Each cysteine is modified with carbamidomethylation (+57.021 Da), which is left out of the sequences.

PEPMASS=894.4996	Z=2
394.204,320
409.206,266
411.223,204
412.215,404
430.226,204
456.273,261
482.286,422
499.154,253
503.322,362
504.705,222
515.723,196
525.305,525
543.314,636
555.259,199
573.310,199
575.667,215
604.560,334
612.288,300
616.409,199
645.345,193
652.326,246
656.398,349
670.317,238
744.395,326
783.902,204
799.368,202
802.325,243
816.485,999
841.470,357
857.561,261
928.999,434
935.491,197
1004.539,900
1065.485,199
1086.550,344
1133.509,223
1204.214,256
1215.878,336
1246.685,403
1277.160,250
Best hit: SLQTLLQGMAELVSIGK
Probability correct: 99%
Modified residues: none; Chemical formula: C78H138N20O25S; Matched intensity: 38%; Cleavages seen: 8 of 16; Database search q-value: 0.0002; Measured neutral mass: 1786.985 Da; Residues the ladder does not order: S1-T4, A10-E11, V13-K17
Annotated peaks: b4-H2O = 412.215, b4 = 430.226, y5 = 503.322, b5-H2O = 525.305, b5 = 543.314, y6 = 616.409, b6 = 656.398, y8 = 816.485, b8 = 841.470, y10 = 1004.539

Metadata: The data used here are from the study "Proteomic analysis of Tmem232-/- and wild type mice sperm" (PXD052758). Derived from Mus musculus. Sperm lysed in 8 M urea with protease inhibitors, sonicated, BCA-quantified, trypsin-digested, TMT-labelled; UPLC coupled to timsTOF Pro; MaxQuant search against UniProt mouse. Sample details: material: sperm from caudal epididymis; time: 8 weeks old; multiplexed genotypes: Tmem232 knockout and wild type. The sample was digested using trypsin. Instrument | timsTOF Pro. Fragment peaks have been charge-reduced to 1+ wherever their charge could be determined.